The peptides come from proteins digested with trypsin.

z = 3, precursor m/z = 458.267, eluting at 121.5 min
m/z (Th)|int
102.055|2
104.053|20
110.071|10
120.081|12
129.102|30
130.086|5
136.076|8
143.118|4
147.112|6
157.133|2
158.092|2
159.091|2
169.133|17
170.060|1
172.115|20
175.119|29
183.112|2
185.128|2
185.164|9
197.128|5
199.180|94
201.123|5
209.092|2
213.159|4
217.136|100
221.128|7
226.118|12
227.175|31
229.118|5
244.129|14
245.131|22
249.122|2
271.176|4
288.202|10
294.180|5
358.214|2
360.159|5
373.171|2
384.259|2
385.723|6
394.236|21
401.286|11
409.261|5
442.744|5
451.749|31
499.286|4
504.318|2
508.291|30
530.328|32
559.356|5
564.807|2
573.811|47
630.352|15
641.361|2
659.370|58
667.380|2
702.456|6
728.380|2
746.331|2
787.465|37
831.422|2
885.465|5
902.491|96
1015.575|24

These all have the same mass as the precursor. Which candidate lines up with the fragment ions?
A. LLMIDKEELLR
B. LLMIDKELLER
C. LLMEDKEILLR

A
Ion matches (b and y): 15 for A, 13 for B and 9 for C.

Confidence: 99%
Explained peaks:
m/z 217.136: int LM-CO
m/z 902.491: y7+
m/z 199.180: a2+
m/z 659.370: y5+
m/z 573.811: y9++
m/z 787.465: y6+
m/z 530.328: y4+
m/z 451.749: y7++
m/z 227.175: b2+
m/z 508.291: y8++
m/z 175.119: y1+
m/z 1015.575: y8+
m/z 245.131: int LM
m/z 394.236: y6++
m/z 104.053: imm. M
m/z 630.352: y10++
m/z 244.129: int DK
m/z 401.286: y3+
m/z 288.202: y2+
m/z 385.723: y6-NH3++
m/z 201.123: int ID-CO
m/z 229.118: int ID
m/z 885.465: y7-NH3+
m/z 442.744: y7-H2O++
m/z 360.159: int MID
m/z 271.176: y2-NH3+
m/z 499.286: y8-H2O++
m/z 158.092: y1-NH3+
m/z 641.361: y5-H2O+
m/z 564.807: y9-H2O++
m/z 373.171: int DKE
m/z 384.259: y3-NH3+
m/z 102.055: imm. E
m/z 358.214: b3+